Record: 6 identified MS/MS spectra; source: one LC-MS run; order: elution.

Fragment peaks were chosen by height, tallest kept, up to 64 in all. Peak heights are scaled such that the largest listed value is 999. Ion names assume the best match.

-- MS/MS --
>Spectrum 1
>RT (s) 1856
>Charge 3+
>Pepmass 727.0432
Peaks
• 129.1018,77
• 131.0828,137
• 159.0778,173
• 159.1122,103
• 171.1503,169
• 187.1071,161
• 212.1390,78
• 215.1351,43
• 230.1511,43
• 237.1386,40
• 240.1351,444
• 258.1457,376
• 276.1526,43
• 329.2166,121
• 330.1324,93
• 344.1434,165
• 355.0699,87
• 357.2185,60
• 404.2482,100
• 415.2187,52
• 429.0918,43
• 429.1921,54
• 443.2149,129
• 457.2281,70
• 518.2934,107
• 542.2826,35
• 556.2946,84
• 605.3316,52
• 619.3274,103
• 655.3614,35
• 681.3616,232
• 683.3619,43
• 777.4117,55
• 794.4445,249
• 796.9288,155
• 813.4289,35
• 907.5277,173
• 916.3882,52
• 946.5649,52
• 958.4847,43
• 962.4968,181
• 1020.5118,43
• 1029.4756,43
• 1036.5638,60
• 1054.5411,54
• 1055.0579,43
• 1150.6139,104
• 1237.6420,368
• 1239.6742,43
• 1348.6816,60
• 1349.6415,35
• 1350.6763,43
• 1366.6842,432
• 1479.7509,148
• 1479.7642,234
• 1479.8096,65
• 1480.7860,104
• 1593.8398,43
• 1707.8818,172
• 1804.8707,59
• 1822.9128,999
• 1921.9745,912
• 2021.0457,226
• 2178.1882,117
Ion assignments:
* 276.1526 = y2 +EK
* 404.2482 = y3 +K
* 518.2934 = y4 +N
* 681.3616 = y5 +Y
* 794.4445 = y6 +L
* 907.5277 = y7 +I
* 1036.5638 = y8 +E
* 1150.6139 = y9 +N
* 1237.6420 = y10 +S
* 619.3274 = y10^2
* 1366.6842 = y11 +E
* 1479.7642 = y12 +I
* 796.9288 = y13^2 +I
* 1707.8818 = y14 +D
* 1822.9128 = y15 +D
* 1921.9745 = y16 +V
* 2021.0457 = y17 +V
* 1054.5411 = y18^2 +S
* 159.0778 = b2 +AS
* 258.1457 = b3 +V
* 357.2185 = b4 +V
* 813.4289 = b8
* 129.1018 = y1-18
* 777.4117 = y6-17
* 1348.6816 = y11-18
* 1349.6415 = y11-17
* 1804.8707 = y15-18
* 240.1351 = b3-18
* 131.0828 = a2
* 230.1511 = a3
* 329.2166 = a4
* 159.1122 = int(SV-28)
* 187.1071 = int(SV)
* 330.1324 = int(VDD)
* 344.1434 = int(DDI)
* 443.2149 = int(VDDI)
* 457.2281 = int(DDII)
Candidates:
1) ASVVDDIIESNEILYNKEK 99%
Elemental formula: C95H155N23O35
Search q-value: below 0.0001
Measured neutral mass: 2178.108 Da

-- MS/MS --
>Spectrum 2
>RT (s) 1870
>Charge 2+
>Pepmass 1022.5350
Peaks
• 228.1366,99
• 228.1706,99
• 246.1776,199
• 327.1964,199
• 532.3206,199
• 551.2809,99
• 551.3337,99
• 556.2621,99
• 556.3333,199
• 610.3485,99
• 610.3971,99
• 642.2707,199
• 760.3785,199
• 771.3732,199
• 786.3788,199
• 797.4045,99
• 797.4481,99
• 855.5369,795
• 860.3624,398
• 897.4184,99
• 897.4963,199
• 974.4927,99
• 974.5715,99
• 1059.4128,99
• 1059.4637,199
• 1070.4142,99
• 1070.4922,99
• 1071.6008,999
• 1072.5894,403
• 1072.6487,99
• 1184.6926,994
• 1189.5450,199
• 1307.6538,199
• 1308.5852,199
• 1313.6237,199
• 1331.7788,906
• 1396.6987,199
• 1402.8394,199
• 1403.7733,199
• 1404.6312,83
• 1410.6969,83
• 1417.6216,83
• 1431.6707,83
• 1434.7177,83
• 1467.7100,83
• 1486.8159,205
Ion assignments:
* 246.1776 = y2 +VK
* 855.5369 = y8
* 1071.6008 = y10 +SE
* 1184.6926 = y11 +L
* 1331.7788 = y12 +F
* 642.2707 = b6
* 860.3624 = b8 +AF
* 1189.5450 = b11 +LSE
* 228.1706 = y2-18
* 228.1366 = int(QV)
Candidates:
1) ISDNPDAFLSEPGTLIQVK 90%
Elemental formula: C91H146N22O31
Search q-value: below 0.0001
Measured neutral mass: 2043.055 Da

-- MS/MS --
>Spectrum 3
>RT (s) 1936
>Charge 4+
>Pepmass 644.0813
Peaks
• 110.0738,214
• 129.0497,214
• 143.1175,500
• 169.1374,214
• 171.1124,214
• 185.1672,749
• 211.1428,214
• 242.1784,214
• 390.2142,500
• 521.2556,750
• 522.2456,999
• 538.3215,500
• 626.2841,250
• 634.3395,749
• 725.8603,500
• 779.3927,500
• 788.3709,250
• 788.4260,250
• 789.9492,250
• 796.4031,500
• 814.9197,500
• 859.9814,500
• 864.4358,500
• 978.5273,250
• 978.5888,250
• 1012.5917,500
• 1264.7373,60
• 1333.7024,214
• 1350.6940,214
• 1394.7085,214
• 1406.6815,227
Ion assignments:
* 390.2142 = y3 +SQR
* 521.2556 = y4 +M
* 634.3395 = y5 +L
* 171.1124 = b2 +VA
* 864.4358 = b9
* 1333.7024 = b13
* 788.4260 = b15^2 +IE
* 725.8603 = y12-17^2
* 143.1175 = a2
* 522.2456 = int(YNLM)
* 110.0738 = immonium H
Candidates:
1) VAVGIHGDDIEKVIESYNLMSQR 90%
Elemental formula: C111H181N31O37S
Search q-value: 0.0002
Measured neutral mass: 2572.296 Da

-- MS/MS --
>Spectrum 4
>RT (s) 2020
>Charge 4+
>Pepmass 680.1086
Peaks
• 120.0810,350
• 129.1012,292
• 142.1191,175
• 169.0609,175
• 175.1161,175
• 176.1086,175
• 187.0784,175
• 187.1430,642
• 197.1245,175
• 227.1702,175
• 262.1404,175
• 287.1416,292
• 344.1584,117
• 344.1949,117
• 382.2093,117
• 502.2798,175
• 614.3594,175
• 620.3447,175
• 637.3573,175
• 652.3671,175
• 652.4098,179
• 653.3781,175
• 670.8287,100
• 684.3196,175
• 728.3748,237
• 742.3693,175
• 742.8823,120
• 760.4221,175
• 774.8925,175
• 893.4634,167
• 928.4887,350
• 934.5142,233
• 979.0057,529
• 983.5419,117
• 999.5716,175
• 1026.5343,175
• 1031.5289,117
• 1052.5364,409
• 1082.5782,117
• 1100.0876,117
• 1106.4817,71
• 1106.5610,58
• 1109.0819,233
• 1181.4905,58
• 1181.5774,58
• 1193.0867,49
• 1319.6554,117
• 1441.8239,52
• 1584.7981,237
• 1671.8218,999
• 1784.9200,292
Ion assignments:
* 175.1161 = y1 +R
* 502.2798 = y8^2
* 620.3447 = y10^2 +VH
* 742.3693 = y12^2 +ED
* 1584.7981 = y13 +T
* 1671.8218 = y14 +S
* 1784.9200 = y15 +L
* 928.4887 = y16^2 +A
* 979.0057 = y17^2 +T
* 1052.5364 = y18^2 +F
* 1109.0819 = y19^2 +L
* 614.3594 = b6
* 1100.0876 = y19-18^2
* 187.1430 = a2
* 120.0810 = immonium F
Candidates:
1) ITTGQLFTALSTEDVHETLSELRR 90%
Elemental formula: C117H193N33O41
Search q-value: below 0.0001
Measured neutral mass: 2716.405 Da

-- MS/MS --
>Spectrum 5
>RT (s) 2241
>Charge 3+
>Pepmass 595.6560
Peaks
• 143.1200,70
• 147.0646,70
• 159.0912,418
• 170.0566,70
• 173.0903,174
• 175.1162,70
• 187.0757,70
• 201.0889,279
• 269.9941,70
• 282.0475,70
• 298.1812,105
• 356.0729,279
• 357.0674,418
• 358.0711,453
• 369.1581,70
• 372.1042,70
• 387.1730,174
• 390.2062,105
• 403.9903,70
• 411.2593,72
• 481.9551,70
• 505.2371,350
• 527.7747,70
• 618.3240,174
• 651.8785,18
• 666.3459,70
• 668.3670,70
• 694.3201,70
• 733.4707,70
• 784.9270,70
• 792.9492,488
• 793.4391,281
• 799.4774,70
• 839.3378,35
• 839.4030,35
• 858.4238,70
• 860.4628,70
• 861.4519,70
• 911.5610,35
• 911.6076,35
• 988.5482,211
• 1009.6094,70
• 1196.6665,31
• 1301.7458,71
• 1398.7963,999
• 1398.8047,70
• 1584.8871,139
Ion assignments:
* 175.1162 = y1 +R
* 390.2062 = y3 +TN
* 505.2371 = y4 +D
* 618.3240 = y5 +L
* 860.4628 = y7 +EL
* 988.5482 = y8 +K
* 1301.7458 = y11 +SLI
* 1398.7963 = y12 +P
* 1584.8871 = y13 +W
* 792.9492 = y13^2
* 201.0889 = b2 +AE
* 387.1730 = b3 +W
* 527.7747 = b9^2
* 369.1581 = b3-18
* 173.0903 = a2
* 411.2593 = int(PSLI)
* 159.0912 = immonium W
Candidates:
1) AEWPSLIKELLDTNR 99%
Elemental formula: C80H129N21O25
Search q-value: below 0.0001
Measured neutral mass: 1783.946 Da

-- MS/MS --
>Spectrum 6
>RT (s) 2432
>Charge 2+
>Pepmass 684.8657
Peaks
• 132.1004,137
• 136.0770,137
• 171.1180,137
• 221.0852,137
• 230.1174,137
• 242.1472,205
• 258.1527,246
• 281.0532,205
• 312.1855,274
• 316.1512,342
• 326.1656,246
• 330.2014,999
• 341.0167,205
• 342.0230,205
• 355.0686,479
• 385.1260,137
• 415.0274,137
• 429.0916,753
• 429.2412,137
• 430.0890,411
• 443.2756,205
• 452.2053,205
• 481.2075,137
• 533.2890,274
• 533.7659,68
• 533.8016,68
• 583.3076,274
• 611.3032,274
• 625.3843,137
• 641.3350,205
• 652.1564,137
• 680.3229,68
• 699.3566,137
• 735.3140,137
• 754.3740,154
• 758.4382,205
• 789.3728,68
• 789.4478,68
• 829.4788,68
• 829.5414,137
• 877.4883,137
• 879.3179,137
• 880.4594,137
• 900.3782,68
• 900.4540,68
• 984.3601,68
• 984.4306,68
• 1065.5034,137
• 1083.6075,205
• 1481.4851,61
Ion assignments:
* 132.1004 = y1 +L
* 330.2014 = y3 +PT
* 758.4382 = y7
* 1083.6075 = y10 +PDI
* 611.3032 = b6
* 680.3229 = b7-18
* 583.3076 = a6
Candidates:
1) GDLPDISLDLPTL 90%
Elemental formula: C61H101N13O22
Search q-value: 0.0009
Measured neutral mass: 1367.717 Da

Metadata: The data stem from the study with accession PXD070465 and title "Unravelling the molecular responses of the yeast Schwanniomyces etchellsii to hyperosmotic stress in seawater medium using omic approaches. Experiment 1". Sample details: organism: Schwanniomyces etchellsii; strain: CECT 11406; material: yeast cells. Proteins were digested with trypsin. The instrument was TripleTOF 6600+.